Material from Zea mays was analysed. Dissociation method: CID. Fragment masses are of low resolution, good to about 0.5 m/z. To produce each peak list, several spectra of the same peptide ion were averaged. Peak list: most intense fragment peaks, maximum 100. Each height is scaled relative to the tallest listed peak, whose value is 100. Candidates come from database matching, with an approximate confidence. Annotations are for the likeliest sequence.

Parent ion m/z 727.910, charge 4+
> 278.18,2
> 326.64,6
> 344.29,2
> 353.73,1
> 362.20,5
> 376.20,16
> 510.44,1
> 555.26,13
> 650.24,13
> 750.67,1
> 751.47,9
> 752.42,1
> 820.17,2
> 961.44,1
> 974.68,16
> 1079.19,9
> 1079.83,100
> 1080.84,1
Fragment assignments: 376.20 = y1+; 974.68 = y15++; 650.24 = y15+++; 1079.83 = y17++; 344.29 = b1+; 555.26 = b3+; 326.64 = b4++; 751.47 = b5+; 961.44 = b7+; 752.42 = b5+ 13C
Shortlist:
1) [TMT6plex]-NPNPVPIPLVDIDYLIDSDGRK[TMT6plex] (fairly high, 90%)
Formula: C126[13C]8H216N30[15N]2O39
Theoretical neutral mass: 2907.6112 Da
Backbone bonds with an ion: 6 of 21